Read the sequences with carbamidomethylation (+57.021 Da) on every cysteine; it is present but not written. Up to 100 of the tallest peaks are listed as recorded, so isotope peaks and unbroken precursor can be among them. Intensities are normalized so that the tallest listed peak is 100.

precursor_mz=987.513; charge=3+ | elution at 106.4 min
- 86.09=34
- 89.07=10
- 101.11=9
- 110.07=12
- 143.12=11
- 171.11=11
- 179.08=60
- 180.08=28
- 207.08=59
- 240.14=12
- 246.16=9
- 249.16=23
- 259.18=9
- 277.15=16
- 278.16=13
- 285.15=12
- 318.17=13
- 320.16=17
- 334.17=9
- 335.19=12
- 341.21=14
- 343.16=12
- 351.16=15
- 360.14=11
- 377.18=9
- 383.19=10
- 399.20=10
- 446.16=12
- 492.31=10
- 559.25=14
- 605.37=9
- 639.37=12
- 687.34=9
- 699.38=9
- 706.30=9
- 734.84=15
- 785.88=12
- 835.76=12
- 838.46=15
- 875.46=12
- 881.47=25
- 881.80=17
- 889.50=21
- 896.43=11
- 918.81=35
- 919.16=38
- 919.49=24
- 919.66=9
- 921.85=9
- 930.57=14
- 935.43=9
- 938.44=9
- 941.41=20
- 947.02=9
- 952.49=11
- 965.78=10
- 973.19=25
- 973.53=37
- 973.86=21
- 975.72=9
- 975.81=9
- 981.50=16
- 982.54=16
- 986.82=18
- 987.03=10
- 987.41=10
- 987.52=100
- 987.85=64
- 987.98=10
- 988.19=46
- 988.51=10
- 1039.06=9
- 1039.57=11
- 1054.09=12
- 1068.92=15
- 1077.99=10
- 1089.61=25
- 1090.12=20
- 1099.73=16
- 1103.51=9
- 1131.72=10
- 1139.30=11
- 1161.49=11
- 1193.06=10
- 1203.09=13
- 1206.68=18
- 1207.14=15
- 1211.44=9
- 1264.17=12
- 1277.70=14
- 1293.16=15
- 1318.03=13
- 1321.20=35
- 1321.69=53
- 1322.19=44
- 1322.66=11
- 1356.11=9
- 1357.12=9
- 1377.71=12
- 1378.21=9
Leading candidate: [Carbamyl]-YLGGDSFTLADLHHLPTIQYLLGSSAK
Match confidence: 0.85
Molecular formula: C135H206N34O41
Explained intensity: 24%
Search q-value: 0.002
Order taken from the database: D5-F7, L12-H14, P16-Q19, Y20-K27
Peak identities: a1 at 179.08, b1 at 207.08, y25++ at 1321.20, Imm-L/I at 86.09, y20++ at 1089.61, y16++ at 889.50, b2 at 320.16, p-H2O+++ at 981.50, y18++ at 982.54, y8 at 838.46, y12 at 1277.70, y23++ at 1264.17, internal LGGD at 343.16, y12++ at 639.37, y26++ at 1377.71, b14++ at 785.88, y19++ iso1 at 1039.57, y19++ at 1039.06, y26++ iso1 at 1378.21, b3 at 377.18, y17++ at 947.02

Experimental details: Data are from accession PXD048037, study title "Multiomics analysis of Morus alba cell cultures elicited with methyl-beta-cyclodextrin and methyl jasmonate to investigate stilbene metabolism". The biological source of the sample is Morus alba. Enzyme: trypsin. Mass spectrometer 6550 iFunnel Q-TOF LC/MS, fragmentation CID.